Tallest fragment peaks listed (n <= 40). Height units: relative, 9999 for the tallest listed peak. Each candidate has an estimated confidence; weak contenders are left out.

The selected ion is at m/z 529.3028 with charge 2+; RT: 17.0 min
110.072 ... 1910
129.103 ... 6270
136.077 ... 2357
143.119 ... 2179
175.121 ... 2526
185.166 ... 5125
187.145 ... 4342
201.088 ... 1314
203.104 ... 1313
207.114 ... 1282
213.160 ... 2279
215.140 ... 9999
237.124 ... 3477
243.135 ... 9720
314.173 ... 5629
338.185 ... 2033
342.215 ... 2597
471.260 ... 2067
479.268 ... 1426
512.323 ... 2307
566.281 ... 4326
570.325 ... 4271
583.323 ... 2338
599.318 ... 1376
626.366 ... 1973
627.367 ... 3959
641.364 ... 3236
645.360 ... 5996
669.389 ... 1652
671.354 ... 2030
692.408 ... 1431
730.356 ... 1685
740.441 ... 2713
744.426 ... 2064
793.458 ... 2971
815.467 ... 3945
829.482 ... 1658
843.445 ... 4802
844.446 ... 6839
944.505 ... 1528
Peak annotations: 215.140: a2+, 243.135: b2+, 314.173: b3+, 342.215: int(VGGK), 570.325: y6-H2O+, 645.360: y7+, 744.426: y8+, 815.467: y9+, 944.505: y10+
Putative IDs:
#1 IEAVGGKVEVG - fairly confident, 90%
Mods: none; Theoretical neutral mass: 1056.5815 Da; Precursor error: +9.0 ppm; Source protein: Large ribosomal subunit protein uL15 (rplO, A0A8S0X3J8); Position in protein: 137-147; Organism: Acididesulfobacillus acetoxydans

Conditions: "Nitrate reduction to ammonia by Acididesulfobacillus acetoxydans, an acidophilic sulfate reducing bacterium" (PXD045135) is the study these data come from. Source species: Acididesulfobacillus acetoxydans. Conditions of this sample: strain: DSM 29876; material: cells; medium: anoxic basal medium with glycerol and yeast extract; time: mid-exponential phase; treatment: sulfate as electron acceptor (20 mM sulfate). Digestion of the proteins employed trypsin. Mass spectrometer: Orbitrap Exploris 480. Fragmentation method: HCD.